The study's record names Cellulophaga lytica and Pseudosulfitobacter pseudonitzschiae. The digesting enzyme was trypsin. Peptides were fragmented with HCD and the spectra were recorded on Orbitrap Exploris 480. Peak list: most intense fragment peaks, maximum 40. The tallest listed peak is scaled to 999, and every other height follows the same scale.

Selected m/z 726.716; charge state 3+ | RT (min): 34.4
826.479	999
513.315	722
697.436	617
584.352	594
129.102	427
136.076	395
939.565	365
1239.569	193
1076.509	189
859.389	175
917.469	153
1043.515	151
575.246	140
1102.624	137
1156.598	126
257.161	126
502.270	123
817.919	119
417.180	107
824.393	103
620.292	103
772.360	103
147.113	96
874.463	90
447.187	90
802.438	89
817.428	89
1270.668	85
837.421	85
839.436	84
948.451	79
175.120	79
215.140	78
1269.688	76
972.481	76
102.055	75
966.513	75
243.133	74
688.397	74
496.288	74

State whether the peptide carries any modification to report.
Modifications to report: none.

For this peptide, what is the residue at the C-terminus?
Arginine [R].

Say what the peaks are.
* 102.055 = Imm-E
* 136.076 = Imm-Y
* 175.120 = y1
* 215.140 = IE-CO internal
* 243.133 = IE internal
* 257.161 = y4++
* 447.187 = PGYE internal
* 496.288 = y4-NH3
* 502.270 = b4
* 513.315 = y4
* 575.246 = PGYEQ internal
* 584.352 = y5
* 620.292 = b10++
* 697.436 = y6
* 826.479 = y7
* 939.565 = y8
* 948.451 = b8
* 1076.509 = b9
* 1102.624 = y9
* 1239.569 = b10

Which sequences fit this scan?
LKEMPGYEQYIEIAPQIR, 98%